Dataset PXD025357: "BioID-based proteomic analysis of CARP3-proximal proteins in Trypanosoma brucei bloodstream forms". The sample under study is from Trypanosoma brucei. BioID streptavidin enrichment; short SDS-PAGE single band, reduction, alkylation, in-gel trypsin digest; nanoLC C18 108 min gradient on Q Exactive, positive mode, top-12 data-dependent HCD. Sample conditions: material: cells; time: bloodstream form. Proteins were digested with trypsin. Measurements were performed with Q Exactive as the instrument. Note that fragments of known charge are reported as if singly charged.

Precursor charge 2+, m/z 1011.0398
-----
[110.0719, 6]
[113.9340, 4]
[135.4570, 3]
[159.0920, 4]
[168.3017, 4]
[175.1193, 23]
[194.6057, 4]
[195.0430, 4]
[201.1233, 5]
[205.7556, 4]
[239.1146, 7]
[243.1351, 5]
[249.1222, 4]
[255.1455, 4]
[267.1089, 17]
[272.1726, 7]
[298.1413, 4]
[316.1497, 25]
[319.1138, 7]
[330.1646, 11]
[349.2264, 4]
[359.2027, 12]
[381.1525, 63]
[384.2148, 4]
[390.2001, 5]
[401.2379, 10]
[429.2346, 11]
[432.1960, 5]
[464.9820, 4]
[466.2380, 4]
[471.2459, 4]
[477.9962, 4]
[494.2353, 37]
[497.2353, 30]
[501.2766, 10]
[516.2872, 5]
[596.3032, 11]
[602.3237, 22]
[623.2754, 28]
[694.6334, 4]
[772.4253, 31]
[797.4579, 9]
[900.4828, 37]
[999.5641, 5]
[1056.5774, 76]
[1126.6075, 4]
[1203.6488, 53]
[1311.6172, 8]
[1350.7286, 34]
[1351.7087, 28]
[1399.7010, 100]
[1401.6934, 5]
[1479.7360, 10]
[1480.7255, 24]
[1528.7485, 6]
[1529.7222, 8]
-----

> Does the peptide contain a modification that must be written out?
No, nothing to report.

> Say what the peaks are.
y(1) 175.1193
y(2) 272.1726
y(3) 359.2027
y(5) 501.2766
y(6) 602.3237
y(8) 772.4253
y(9) 900.4828
y(10) 999.5641
y(11) 1056.5774
y(12) 1203.6488
y(13) 1350.7286
y(14) 1479.7360
b(2) 201.1233
b(3) 316.1497
b(4) 429.2346
y(2)-NH3 255.1455
b(3)-H2O 298.1413
a(4) 401.2379
internal LE 243.1351
internal TDL 330.1646
internal LEF 390.2001
internal DLLE 471.2459

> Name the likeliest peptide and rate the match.
VTDLLEFFGVQGITAASPR (high, 99%)